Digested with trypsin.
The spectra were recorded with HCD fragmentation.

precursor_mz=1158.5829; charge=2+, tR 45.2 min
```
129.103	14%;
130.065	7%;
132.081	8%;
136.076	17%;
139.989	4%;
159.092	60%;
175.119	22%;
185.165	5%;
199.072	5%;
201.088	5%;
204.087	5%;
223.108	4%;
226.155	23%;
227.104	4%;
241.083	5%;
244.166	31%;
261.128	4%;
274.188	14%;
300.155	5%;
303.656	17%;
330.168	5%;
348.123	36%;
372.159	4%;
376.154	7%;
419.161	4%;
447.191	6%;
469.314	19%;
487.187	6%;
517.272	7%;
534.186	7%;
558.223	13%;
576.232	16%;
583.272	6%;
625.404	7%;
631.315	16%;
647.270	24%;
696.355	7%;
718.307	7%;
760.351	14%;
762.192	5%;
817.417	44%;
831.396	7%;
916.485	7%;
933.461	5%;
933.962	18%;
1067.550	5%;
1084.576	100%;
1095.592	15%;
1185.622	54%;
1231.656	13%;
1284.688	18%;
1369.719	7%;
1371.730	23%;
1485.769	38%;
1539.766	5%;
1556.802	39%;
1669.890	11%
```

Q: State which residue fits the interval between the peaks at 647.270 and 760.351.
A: Difference 113.081, in line with leucine or isoleucine (L/I) (residue mass 113.084).

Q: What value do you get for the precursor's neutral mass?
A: Neutral mass: 2315.151 Da; formula: (m/z − 1.00728) × 2.

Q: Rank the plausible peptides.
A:
1) AEM[Oxidation]IDALANSVTPAVSVNNEVR [99%]

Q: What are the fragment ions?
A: 175.119 (y(1)), 201.088 (b(2)), 261.128 (int(M[Oxidation]I)), 274.188 (y(2)), 300.155 (int(IDA)), 348.123 (b(3)), 376.154 (int(M[Oxidation]ID)), 447.191 (int(M[Oxidation]IDA)), 517.272 (y(4)), 558.223 (b(5)-H2O), 576.232 (b(5)), 583.272 (b(6)-CH4SO), 631.315 (y(5)), 647.270 (b(6)), 696.355 (b(7)-CH4SO), 760.351 (b(7)), 817.417 (y(7)), 831.396 (b(8)), 916.485 (y(8)), 1067.550 (y(10)-NH3), 1084.576 (y(10)), 1185.622 (y(11)), 1284.688 (y(12)), 1371.730 (y(13)), 1485.769 (y(14)), 1539.766 (y(15)-NH3), 1556.802 (y(15)), 1669.890 (y(16))

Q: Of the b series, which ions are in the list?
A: b2, b3, b5, b6, b7 and b8.

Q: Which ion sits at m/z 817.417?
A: The ion y(7) accounts for m/z 817.417: the last 7 residues (SVNNEVR), charge 1+.

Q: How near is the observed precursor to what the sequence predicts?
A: Against the calculated m/z of 1158.5786, the error is +3.7 ppm.